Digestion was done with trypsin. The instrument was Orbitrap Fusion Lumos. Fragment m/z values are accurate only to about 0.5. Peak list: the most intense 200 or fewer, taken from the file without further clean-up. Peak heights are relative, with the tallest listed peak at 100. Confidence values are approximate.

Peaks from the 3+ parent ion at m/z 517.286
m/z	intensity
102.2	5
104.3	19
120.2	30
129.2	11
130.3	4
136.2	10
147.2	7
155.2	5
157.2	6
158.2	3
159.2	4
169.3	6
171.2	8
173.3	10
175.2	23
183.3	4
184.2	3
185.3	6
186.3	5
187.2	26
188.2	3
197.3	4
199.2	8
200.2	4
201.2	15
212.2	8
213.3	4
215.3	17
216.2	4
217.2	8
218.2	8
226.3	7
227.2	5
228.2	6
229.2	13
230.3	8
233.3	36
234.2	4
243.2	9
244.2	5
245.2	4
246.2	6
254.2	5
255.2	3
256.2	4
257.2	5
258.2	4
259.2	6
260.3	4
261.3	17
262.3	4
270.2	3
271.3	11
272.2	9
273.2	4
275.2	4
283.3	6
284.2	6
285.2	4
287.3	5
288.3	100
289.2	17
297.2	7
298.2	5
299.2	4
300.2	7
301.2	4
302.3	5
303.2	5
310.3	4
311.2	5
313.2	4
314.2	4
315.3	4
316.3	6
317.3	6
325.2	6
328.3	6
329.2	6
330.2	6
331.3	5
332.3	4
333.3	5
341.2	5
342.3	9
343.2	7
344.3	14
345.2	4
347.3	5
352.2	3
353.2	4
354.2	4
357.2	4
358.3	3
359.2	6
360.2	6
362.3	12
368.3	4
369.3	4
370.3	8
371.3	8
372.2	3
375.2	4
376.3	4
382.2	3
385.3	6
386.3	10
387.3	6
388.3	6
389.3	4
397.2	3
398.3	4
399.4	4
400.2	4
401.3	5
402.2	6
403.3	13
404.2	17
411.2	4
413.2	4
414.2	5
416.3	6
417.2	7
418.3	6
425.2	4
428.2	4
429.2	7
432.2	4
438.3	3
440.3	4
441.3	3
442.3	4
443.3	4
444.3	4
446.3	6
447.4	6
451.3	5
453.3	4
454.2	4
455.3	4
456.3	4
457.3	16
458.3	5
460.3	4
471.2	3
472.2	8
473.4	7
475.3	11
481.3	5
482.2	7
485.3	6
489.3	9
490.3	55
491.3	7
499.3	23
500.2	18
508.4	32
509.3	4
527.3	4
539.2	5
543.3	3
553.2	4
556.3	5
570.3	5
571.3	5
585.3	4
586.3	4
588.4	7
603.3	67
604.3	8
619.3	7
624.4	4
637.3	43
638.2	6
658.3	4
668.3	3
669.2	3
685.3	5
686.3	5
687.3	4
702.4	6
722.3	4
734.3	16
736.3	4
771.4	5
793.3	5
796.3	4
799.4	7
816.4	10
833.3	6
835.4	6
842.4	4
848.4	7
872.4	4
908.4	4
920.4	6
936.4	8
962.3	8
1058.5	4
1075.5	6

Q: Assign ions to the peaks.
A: 175.2 [y1] | 288.3 [y2] | 403.3 [y3] | 490.3 [y4] | 603.3 [y5] | 734.3 [y6] | 261.3 [b2] | 362.3 [b3] | 475.3 [b4] | 588.4 [b5] | 816.4 [b7] | 271.3 [y2-NH3] | 386.3 [y3-NH3] | 243.2 [b2-H2O] | 344.3 [b3-H2O] | 457.3 [b4-H2O] | 233.3 [a2] | 120.2 [immonium F] | 458.3 [b4-H2O 13C] | 491.3 [y4 13C] | 604.3 [y5 13C]

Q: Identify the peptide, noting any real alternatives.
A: {"FITIINNMLSDIR": "almost certain, 99%"}

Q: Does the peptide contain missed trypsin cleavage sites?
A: None were missed.

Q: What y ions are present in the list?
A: y1, y2, y3, y4, y5 and y6.

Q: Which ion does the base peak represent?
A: The m/z 288.3 peak is y2, meaning the last 2 residues (IR), charge 1+.

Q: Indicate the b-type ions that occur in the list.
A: b2, b3, b4, b5 and b7.